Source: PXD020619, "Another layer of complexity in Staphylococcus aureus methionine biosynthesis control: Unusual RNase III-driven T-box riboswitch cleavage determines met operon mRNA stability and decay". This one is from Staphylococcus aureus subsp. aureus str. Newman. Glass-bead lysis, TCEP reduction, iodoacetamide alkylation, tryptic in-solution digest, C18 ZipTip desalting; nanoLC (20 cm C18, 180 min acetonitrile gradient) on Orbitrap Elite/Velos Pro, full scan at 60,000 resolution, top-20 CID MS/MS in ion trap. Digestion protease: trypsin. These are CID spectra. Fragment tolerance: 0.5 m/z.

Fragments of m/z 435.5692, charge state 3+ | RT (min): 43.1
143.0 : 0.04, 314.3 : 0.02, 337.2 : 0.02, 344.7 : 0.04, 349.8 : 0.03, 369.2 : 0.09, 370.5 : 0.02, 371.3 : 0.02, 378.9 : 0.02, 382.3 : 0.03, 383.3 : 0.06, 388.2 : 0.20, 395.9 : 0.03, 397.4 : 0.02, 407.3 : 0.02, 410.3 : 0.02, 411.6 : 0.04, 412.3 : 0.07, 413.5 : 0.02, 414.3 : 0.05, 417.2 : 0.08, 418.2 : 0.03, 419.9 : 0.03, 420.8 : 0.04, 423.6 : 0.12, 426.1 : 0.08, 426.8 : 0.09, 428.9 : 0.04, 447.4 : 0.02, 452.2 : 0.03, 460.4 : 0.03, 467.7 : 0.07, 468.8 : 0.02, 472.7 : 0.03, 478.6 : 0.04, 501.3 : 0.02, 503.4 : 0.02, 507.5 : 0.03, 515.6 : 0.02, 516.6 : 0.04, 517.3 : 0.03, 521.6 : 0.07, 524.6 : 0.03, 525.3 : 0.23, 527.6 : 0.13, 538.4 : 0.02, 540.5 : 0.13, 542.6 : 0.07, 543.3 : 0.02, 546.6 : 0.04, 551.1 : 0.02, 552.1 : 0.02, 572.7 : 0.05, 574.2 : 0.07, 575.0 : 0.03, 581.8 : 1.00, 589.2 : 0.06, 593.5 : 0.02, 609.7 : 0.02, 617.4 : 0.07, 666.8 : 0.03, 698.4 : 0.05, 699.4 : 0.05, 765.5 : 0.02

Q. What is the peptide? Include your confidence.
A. AAIDTHGVGAGAVR[+10.0083] (confidence 0.99)

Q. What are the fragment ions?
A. b2 143.0; b4 371.3; y12^3 388.2; y9^2 417.2; y11^2 525.3; y6 540.5; y12^2 581.8; b8 765.5